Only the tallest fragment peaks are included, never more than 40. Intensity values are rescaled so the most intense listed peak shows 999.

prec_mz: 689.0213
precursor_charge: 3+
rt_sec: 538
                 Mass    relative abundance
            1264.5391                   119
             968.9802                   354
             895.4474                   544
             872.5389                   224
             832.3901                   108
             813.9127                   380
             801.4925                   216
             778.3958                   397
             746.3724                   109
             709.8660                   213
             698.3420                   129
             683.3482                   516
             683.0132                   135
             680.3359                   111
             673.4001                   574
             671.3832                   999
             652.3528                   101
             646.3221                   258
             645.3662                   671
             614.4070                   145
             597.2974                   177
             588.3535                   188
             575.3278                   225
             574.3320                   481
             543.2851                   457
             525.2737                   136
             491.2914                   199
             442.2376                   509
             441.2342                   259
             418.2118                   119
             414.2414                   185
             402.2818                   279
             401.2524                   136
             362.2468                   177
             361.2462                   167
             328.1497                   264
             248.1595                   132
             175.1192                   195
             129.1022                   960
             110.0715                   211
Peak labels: 175.1192 [y1], 402.2818 [y3], 574.3320 [y5], 673.4001 [y6], 801.4925 [y7], 401.2524 [y7 2+], 872.5389 [y8], 652.3528 [y12 2+], 709.8660 [y13 2+], 778.3958 [y14 2+], 813.9127 [y15 2+], 895.4474 [y16 2+], 597.2974 [y16 3+], 968.9802 [y17 2+], 646.3221 [y17 3+], 746.3724 [b13 2+], 832.3901 [b15 2+], 683.0132 [precursor-H2O 3+], 683.3482 [precursor-NH3 3+], 110.0715 [immonium H]
Leading candidate: KFYAHDENSTAKVGDKVR
Conf.: 0.99
Modifications: none | Elemental formula: C90H141N27O29 | Theoretical neutral mass: 2064.0389 Da | Error: +1.6 ppm | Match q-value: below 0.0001 | Taxon: Akkermansia muciniphila | Observed mass: 2064.042 Da

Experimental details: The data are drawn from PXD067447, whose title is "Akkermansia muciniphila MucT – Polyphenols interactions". The material is from Akkermansia muciniphila ATCC BAA-835. Sample conditions: strain: MucT (ATCC BAA-835); material: cells; medium: basal medium; treatment: vehicle control; time: 12 h. Digestion: trypsin. Fragmentation: HCD; instrument: Orbitrap Exploris 480.